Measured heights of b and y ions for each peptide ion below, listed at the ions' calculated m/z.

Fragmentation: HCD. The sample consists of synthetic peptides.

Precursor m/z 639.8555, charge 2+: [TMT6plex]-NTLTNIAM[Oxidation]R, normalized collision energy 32
{175.119, 46} <y1+>
{344.213, 30} <b1+>
{445.261, 22} <b2+>
{558.345, 27} <b3+>
{659.393, 24} <b4+>
{721.366, 5} <y6+>
{773.435, 100} <b5+>
{834.450, 5} <y7+>
{886.520, 57} <b6+>
{935.498, 8} <y8+>
{957.557, 65} <b7+>
{1104.592, 10} <b8+>

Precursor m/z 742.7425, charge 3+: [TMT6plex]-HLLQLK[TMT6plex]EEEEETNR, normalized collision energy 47
{175.119, 52} <y1+>
{184.118, 5} <b1++>
{289.162, 12} <y2+>
{297.202, 3} <b3++>
{361.232, 4} <b4++>
{367.229, 100} <b1+>
{390.210, 22} <y3+>
{480.313, 47} <b2+>
{519.252, 12} <y4+>
{593.397, 21} <b3+>
{596.403, 3} <b6++>
{648.295, 12} <y5+>
{721.456, 17} <b4+>
{725.445, 3} <b8++>
{777.337, 8} <y6+>
{834.540, 5} <b5+>
{906.380, 6} <y7+>
{1035.422, 4} <y8+>

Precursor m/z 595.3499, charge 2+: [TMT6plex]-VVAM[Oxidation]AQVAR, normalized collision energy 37
{175.119, 90} <y1+>
{246.156, 10} <y2+>
{329.239, 100} <b1+>
{345.224, 6} <y3+>
{428.307, 52} <b2+>
{473.283, 9} <y4+>
{499.344, 45} <b3+>
{544.320, 31} <y5+>
{646.380, 25} <b4+>
{691.356, 2} <y6+>
{717.417, 14} <b5+>
{762.393, 9} <y7+>
{845.475, 20} <b6+>
{861.461, 17} <y8+>
{944.544, 8} <b7+>
{1015.581, 6} <b8+>

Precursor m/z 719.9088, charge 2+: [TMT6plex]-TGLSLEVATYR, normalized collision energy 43
{175.119, 99} <y1+>
{331.218, 28} <b1+>
{338.182, 22} <y2+>
{388.239, 40} <b2+>
{439.230, 11} <y3+>
{501.323, 35} <b3+>
{510.267, 17} <y4+>
{526.293, 2} <y9++>
{588.355, 65} <b4+>
{609.336, 40} <y5+>
{701.440, 43} <b5+>
{738.378, 8} <y6+>
{830.482, 100} <b6+>
{851.462, 8} <y7+>
{929.551, 22} <b7+>
{938.494, 14} <y8+>
{1000.588, 12} <b8+>
{1051.578, 5} <y9+>
{1101.635, 2} <b9+>
{1108.600, 18} <y10+>

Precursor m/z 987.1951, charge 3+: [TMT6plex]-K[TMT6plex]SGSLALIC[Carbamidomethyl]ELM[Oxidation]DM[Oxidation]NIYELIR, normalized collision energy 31
{175.119, 16} <y1+>
{288.203, 8} <y2+>
{401.287, 12} <y3+>
{409.760, 3} <b4++>
{466.302, 11} <b5++>
{501.821, 50} <b6++>
{530.330, 12} <y4+>
{558.363, 100} <b7++>
{587.428, 3} <b1+>
{614.905, 60} <b8++>
{693.393, 24} <y5+>
{694.920, 23} <b9++>
{721.855, 2} <y11++>
{759.442, 53} <b10++>
{806.477, 7} <y6+>
{815.984, 26} <b11++>
{818.514, 2} <b4+>
{889.501, 7} <b12++>
{920.520, 11} <y7+>
{931.598, 5} <b5+>
{947.015, 10} <b13++>
{1002.635, 14} <b6+>
{1020.533, 2} <b14++>
{1067.555, 8} <y8+>
{1077.554, 4} <b15++>
{1115.719, 21} <b7+>
{1134.096, 5} <b16++>
{1182.582, 14} <y9+>
{1215.628, 2} <b17++>
{1228.803, 17} <b8+>
{1280.149, 3} <b18++>
{1329.618, 10} <y10+>
{1336.691, 1} <b19++>
{1388.834, 3} <b9+>
{1393.233, 1} <b20++>
{1442.702, 5} <y11+>
{1517.876, 5} <b10+>
{1571.744, 3} <y12+>
{1630.960, 2} <b11+>
{1731.775, 5} <y13+>

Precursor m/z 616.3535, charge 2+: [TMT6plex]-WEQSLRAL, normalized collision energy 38
{132.102, 23} <y1+>
{203.139, 27} <y2+>
{359.240, 13} <y3+>
{416.250, 38} <b1+>
{472.324, 15} <y4+>
{515.288, 100} <b6++>
{545.292, 69} <b2+>
{550.806, 15} <b7++>
{673.351, 56} <b3+>
{687.415, 54} <y6+>
{760.383, 88} <b4+>
{816.457, 56} <y7+>
{873.467, 31} <b5+>

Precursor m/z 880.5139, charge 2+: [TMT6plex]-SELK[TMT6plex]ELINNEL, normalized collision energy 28
{317.202, 3} <b1+>
{375.187, 2} <y3+>
{446.245, 6} <b2+>
{489.230, 4} <y4+>
{523.318, 14} <b5++>
{559.329, 4} <b3+>
{579.860, 25} <b6++>
{602.314, 2} <y5+>
{636.402, 43} <b7++>
{657.895, 7} <y9++>
{693.424, 31} <b8++>
{750.445, 32} <b9++>
{814.967, 100} <b10++>
{916.587, 4} <b4+>
{1045.629, 5} <b5+>
{1158.714, 5} <b6+>
{1201.699, 3} <y8+>
{1271.797, 8} <b7+>
{1314.783, 3} <y9+>
{1385.840, 2} <b8+>
{1443.826, 2} <y10+>

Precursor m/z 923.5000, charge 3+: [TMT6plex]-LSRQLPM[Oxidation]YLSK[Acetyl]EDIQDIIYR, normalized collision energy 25
{175.119, 30} <y1+>
{338.182, 24} <y2+>
{343.254, 12} <b1+>
{357.727, 9} <b4++>
{414.269, 23} <b5++>
{451.266, 24} <y3+>
{536.313, 11} <b7++>
{564.350, 100} <y4+>
{617.844, 31} <b8++>
{674.386, 63} <b9++>
{679.377, 23} <y5+>
{717.902, 20} <b10++>
{802.955, 25} <b11++>
{807.436, 33} <y6+>
{827.530, 21} <b5+>
{867.477, 42} <b12++>
{920.520, 71} <y7+>
{981.532, 14} <b14++>
{1035.547, 37} <y8+>
{1103.075, 51} <b16++>
{1164.589, 36} <y9+>
{1334.695, 16} <y10+>
{1421.727, 19} <y11+>

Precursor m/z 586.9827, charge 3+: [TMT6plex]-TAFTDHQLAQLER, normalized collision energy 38
{175.119, 40} <y1+>
{304.162, 7} <y2+>
{331.218, 10} <b1+>
{402.255, 23} <b2+>
{417.246, 9} <y3+>
{451.732, 39} <b6++>
{497.775, 7} <y8++>
{515.761, 41} <b7++>
{545.304, 14} <y4+>
{549.323, 20} <b3+>
{572.303, 7} <b8++>
{607.822, 6} <b9++>
{616.341, 55} <y5+>
{650.371, 12} <b4+>
{671.851, 2} <b10++>
{729.425, 57} <y6+>
{765.398, 100} <b5+>
{857.484, 28} <y7+>
{902.457, 8} <b6+>
{994.543, 2} <y8+>

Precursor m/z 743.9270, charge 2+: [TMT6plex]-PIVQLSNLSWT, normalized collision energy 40
{306.145, 14} <y2+>
{440.307, 54} <b2+>
{539.375, 71} <b3+>
{667.434, 100} <b4+>
{780.518, 33} <b5+>
{867.550, 22} <b6+>
{981.593, 35} <b7+>
{1094.677, 8} <b8+>
{1181.709, 6} <b9+>

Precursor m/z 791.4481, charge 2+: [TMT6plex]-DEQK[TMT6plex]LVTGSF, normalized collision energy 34
{166.086, 8} <y1+>
{253.118, 10} <y2+>
{310.140, 2} <y3+>
{345.197, 39} <b1+>
{411.187, 3} <y4+>
{474.240, 21} <b2+>
{536.824, 100} <b5++>
{586.358, 90} <b6++>
{602.298, 12} <b3+>
{636.882, 38} <b7++>
{665.393, 27} <b8++>
{708.909, 23} <b9++>
{959.556, 4} <b4+>
{980.598, 4} <y7+>
{1072.640, 5} <b5+>
{1108.656, 3} <y8+>
{1171.709, 3} <b6+>
{1237.699, 4} <y9+>

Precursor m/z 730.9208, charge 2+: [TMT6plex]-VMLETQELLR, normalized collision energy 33
{175.119, 57} <y1+>
{288.203, 7} <y2+>
{329.239, 67} <b1+>
{401.287, 28} <y3+>
{460.279, 36} <b2+>
{530.330, 3} <y4+>
{573.363, 23} <b3+>
{658.388, 5} <y5+>
{702.406, 58} <b4+>
{759.436, 35} <y6+>
{803.453, 22} <b5+>
{888.479, 28} <y7+>
{931.512, 22} <b6+>
{1001.563, 33} <y8+>
{1060.555, 73} <b7+>
{1132.603, 100} <y9+>
{1173.639, 35} <b8+>
{1286.723, 16} <b9+>

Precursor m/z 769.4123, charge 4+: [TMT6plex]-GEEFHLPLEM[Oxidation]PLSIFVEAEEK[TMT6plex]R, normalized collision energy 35
{175.119, 6} <y1+>
{266.692, 5} <y2++>
{287.192, 1} <b1+>
{331.213, 2} <y3++>
{415.206, 100} <b5++>
{431.253, 7} <y5++>
{471.748, 25} <b6++>
{495.775, 1} <y6++>
{520.274, 7} <b7++>
{532.377, 7} <y2+>
{545.277, 25} <b3+>
{549.649, 2} <y12+++>
{576.816, 6} <b8++>
{598.660, 1} <y13+++>
{618.843, 9} <y8++>
{641.337, 9} <b9++>
{661.419, 4} <y3+>
{675.385, 6} <y9++>
{692.345, 100} <b4+>
{711.720, 19} <y16+++>
{714.855, 6} <b10++>
{718.901, 20} <y10++>
{749.415, 3} <y17+++>
{775.443, 9} <y11++>
{790.462, 2} <y4+>
{819.924, 1} <b12++>
{823.969, 93} <y12++>
{829.404, 70} <b5+>
{861.499, 7} <y5+>
{897.487, 14} <y13++>
{942.488, 41} <b6+>
{962.008, 13} <y14++>
{990.542, 8} <y6+>
{1018.550, 5} <y15++>
{1067.077, 29} <y16++>
{1089.610, 7} <y7+>
{1123.619, 2} <y17++>
{1152.625, 1} <b8+>
{1236.679, 14} <y8+>
{1281.668, 2} <b9+>
{1349.763, 4} <y9+>
{1436.795, 7} <y10+>
{1549.879, 1} <y11+>
{1646.932, 8} <y12+>